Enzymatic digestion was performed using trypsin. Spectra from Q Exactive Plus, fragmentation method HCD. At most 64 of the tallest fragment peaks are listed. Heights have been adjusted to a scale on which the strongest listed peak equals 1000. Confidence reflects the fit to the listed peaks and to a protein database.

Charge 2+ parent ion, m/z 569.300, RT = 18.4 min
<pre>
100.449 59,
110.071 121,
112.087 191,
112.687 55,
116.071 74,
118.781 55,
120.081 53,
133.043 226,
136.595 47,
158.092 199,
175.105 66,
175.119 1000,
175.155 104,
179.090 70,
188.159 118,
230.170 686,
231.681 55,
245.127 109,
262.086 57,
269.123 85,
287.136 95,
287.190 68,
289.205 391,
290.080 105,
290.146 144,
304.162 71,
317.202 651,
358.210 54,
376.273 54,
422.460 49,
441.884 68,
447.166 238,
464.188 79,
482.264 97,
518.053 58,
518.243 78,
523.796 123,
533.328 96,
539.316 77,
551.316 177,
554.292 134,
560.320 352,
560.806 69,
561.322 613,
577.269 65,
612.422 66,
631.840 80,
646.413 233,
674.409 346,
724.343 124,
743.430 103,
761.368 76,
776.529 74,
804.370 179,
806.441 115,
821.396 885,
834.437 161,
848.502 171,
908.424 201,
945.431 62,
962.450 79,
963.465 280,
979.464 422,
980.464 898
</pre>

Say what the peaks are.
ion	m/z
y1	175.12
y2	304.16
y3	464.19
y4	577.27
y5	724.34
y6	821.40
b1	317.20
b3	561.32
b4	674.41
b5	834.44
y1-17	158.09
y2-17	287.14
y3-17	447.17
y6-17	804.37
a1	289.21
a3	533.33
a4	646.41
a5	806.44
internal PF	245.13
internal C(+57.02)E-28	262.09
internal C(+57.02)E	290.08
internal PFL	358.21
internal PFLC(+57.02)	518.24
R-17 immonium	112.09
F immonium	120.08
C(cam) immonium	133.04
intact tag	230.17

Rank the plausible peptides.
(+229.16)-SPFLC(+57.02)ER [high, 99%]

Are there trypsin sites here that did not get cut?
Count: 0.

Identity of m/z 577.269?
The identity of the m/z 577.269 peak is y4: the last 4 residues (LCER), charge 1+.

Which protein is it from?
Thioredoxin domain-containing protein 9 (TXNDC9, A0A8V0YVE0), residues 130 to 136 (other genes whose proteins hold it: 1).